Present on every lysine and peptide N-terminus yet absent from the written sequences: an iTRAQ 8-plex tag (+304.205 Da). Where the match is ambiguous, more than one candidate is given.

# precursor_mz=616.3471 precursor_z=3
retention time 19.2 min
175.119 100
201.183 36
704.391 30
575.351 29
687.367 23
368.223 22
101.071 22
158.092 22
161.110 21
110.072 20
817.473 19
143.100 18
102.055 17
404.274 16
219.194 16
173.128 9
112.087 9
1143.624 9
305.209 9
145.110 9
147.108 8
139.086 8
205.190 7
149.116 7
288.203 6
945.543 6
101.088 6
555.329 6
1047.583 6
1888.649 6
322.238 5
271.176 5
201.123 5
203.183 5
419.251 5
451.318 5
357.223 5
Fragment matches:
| m/z | ion |
|---|---|
| 175.119 | y1 +R |
| 288.203 | y2 +I |
| 817.473 | y7 |
| 945.543 | y8 +Q |
| 419.251 | b1 +N |
| 575.351 | b2 +R |
| 704.391 | b3 +E |
| 1143.624 | b7 |
| 158.092 | y1-17 |
| 271.176 | y2-17 |
| 357.223 | y3-18 |
| 687.367 | b3-17 |
| 173.128 | SL-28 internal |
| 201.123 | SL internal |
| 101.071 | imm Q |
| 102.055 | imm E |
| 112.087 | imm R-17 |
| 305.209 | whole tag |
Top hit: NREPTQLESLSIR
Probability: 99%
Runners-up: none in contention
Elemental formula: C71[13C]7H135N24[15N]O26
Bond coverage: 8 of 12
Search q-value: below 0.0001
Protein's organism: Acanthochromis polyacanthus
Measured neutral mass: 1846.019 Da

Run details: Taxonomy: Acanthochromis polyacanthus. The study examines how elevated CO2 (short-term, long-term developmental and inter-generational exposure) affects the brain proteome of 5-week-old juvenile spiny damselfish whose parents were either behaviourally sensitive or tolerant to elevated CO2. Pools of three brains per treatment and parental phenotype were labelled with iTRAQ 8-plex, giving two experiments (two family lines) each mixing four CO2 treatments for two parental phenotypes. Conditions of this sample: material: whole brain; time: juvenile, 5 weeks old; extract: protein, tryptic peptides, SCX fractionated; mixed channels: control and elevated CO2 (short-term, long-term, inter-generational) for sensitive and tolerant parental phenotypes. Enzyme: trypsin. MS instrument: Q Exactive HF.